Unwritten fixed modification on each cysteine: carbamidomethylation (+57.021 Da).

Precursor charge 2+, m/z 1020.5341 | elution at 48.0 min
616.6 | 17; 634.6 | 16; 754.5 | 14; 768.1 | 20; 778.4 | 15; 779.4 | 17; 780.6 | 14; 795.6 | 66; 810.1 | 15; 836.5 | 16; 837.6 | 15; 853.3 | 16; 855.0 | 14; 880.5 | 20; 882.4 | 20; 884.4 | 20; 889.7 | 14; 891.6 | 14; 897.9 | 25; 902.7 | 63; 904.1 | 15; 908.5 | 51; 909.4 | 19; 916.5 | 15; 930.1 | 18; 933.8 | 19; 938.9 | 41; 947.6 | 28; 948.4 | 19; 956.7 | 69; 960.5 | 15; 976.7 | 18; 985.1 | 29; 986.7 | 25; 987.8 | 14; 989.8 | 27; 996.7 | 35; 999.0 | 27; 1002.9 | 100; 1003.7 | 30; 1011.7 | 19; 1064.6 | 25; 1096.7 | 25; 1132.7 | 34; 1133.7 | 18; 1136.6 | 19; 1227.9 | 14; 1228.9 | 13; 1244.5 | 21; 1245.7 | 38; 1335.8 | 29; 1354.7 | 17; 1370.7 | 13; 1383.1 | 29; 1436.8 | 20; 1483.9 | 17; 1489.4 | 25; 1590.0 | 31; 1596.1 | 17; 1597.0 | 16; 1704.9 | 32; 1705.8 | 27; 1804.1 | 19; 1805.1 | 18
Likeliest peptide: HVVDTNEISTKEEIQAVK
Confidence in the match: secure
Modifications: none | Elemental formula: C87H146N24O32 | Theoretical neutral mass: 2039.0535 Da | Mass error: +0.1 ppm | Share of listed intensity explained: 35% | Bonds covered: 6 of 17 | Protein: Hydrolase (NWMN_0584, A0A0H3K7C3) | Residues: 167-184 | Measured neutral mass: 2039.054 Da
Identified fragments:
616.6 | 17 <?>; 634.6 | 16 <?>; 754.5 | 14 <?>; 768.1 | 20 <?>; 778.4 | 15 <b7-NH3>; 779.4 | 17 <?>; 780.6 | 14 <?>; 795.6 | 66 <b7 or y14 2+>; 810.1 | 15 <?>; 836.5 | 16 <?>; 837.6 | 15 <?>; 853.3 | 16 <y15 2+>; 855.0 | 14 <?>; 880.5 | 20 <a8>; 882.4 | 20 <?>; 884.4 | 20 <?>; 889.7 | 14 <?>; 891.6 | 14 <b8-NH3>; 897.9 | 25 <?>; 902.7 | 63 <y16 2+>; 904.1 | 15 <?>; 908.5 | 51 <b8>; 909.4 | 19 <b8 M+1>; 916.5 | 15 <?>; 930.1 | 18 <?>; 933.8 | 19 <?>; 938.9 | 41 <?>; 947.6 | 28 <?>; 948.4 | 19 <?>; 956.7 | 69 <?>; 960.5 | 15 <?>; 976.7 | 18 <?>; 985.1 | 29 <?>; 986.7 | 25 <?>; 987.8 | 14 <?>; 989.8 | 27 <?>; 996.7 | 35 <?>; 999.0 | 27 <?>; 1002.9 | 100 <?>; 1003.7 | 30 <?>; 1011.7 | 19 <precursor-H2O 2+>; 1064.6 | 25 <?>; 1096.7 | 25 <b10>; 1132.7 | 34 <y10>; 1133.7 | 18 <y10 M+1>; 1136.6 | 19 <?>; 1227.9 | 14 <?>; 1228.9 | 13 <?>; 1244.5 | 21 <?>; 1245.7 | 38 <y11>; 1335.8 | 29 <b12-H2O>; 1354.7 | 17 <?>; 1370.7 | 13 <?>; 1383.1 | 29 <?>; 1436.8 | 20 <?>; 1483.9 | 17 <?>; 1489.4 | 25 <?>; 1590.0 | 31 <y14>; 1596.1 | 17 <?>; 1597.0 | 16 <?>; 1704.9 | 32 <y15>; 1705.8 | 27 <y15 M+1>; 1804.1 | 19 <y16>; 1805.1 | 18 <y16 M+1>

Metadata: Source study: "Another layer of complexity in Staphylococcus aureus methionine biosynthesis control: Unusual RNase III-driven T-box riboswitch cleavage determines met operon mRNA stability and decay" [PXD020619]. The sample was obtained from Staphylococcus aureus subsp. aureus str. Newman. Conditions of this sample: strain: Newman; material: cells; medium: chemically defined medium without methionine; treatment: methionine addition after methionine deprivation; dose: 10 mM methionine; time: 60 min after methionine addition; method: Orbitrap Elite, label-free. Peptides were produced with trypsin as the protease. Fragmented by CID. Fragment m/z values are accurate only to about 0.5.